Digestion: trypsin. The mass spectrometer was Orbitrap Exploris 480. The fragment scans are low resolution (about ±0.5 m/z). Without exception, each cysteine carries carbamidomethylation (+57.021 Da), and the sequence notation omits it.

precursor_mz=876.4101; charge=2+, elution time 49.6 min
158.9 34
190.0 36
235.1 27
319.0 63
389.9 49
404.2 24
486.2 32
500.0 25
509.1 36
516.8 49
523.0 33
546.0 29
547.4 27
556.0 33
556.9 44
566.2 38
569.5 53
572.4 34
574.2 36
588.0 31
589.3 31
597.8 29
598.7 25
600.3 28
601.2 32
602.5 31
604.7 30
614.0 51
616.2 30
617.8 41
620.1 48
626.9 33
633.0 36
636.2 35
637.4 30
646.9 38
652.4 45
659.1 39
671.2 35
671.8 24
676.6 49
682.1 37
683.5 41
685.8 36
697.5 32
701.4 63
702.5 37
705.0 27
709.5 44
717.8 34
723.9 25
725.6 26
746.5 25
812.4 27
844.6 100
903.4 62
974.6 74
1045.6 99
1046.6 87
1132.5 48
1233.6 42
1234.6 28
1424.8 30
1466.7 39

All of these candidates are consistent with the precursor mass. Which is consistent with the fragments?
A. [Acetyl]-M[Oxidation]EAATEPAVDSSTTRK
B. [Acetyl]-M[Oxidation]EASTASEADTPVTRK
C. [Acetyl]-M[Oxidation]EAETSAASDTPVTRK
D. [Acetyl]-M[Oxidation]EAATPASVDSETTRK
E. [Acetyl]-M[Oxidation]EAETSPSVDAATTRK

The answer is C. Compare the matched b and y ions: 6 for A, 10 for B, 16 for C, 8 for D and 13 for E.

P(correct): 0.99
Marked peaks:
mz,ion
190.0,b_1
319.0,b_2
404.2,y_3
600.3,y_5
620.1,b_5
701.4,y_6
702.5,y_6 13C
903.4,y_8
974.6,y_9
1045.6,y_10
1132.5,y_11
1233.6,y_12
1234.6,y_12 13C